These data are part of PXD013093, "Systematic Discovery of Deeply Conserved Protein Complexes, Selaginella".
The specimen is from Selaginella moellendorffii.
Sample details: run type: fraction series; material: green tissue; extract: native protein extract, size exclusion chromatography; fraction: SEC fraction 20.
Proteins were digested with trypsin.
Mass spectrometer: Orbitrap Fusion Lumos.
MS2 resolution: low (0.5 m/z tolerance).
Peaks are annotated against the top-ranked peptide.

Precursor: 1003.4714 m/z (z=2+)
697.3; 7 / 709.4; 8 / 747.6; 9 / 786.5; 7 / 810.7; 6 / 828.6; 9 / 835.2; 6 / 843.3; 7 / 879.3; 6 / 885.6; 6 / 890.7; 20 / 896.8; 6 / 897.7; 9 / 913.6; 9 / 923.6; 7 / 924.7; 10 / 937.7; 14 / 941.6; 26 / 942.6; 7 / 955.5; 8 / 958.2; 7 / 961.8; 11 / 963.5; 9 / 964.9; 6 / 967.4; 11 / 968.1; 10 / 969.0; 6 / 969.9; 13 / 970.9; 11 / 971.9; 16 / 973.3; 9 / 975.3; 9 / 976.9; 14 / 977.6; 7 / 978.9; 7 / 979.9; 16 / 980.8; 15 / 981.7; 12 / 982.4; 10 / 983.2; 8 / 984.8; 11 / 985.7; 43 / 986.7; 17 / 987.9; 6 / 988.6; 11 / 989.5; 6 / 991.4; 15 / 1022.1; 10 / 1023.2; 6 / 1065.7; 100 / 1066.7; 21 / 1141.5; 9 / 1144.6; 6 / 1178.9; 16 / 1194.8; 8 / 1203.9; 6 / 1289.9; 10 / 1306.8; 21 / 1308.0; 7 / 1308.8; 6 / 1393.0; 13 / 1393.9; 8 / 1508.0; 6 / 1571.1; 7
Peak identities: [(709.4, "y7"), (897.7, "y9 +ST"), (1065.7, "y11 +PA"), (1178.9, "y12 +L"), (1306.8, "y13 +Q"), (828.6, "b8"), (941.6, "b9 +L"), (1571.1, "b16"), (1289.9, "y13-17"), (923.6, "b9-18"), (924.7, "b9-17"), (913.6, "a9"), (942.6, "b9 isotope"), (1066.7, "y11 isotope"), (1308.0, "y13 isotope")]
Assignment: PASDDTIQLPASTSADSSSR (0.90)
Backbone bonds with an ion: 6 of 19; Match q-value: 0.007; Precursor neutral mass: 2004.928 Da; Peptide ends: one end was not made by the enzyme; Residues the ladder does not order: P1-I7, P10-A11, S12-T13, S14-D16, S17-R20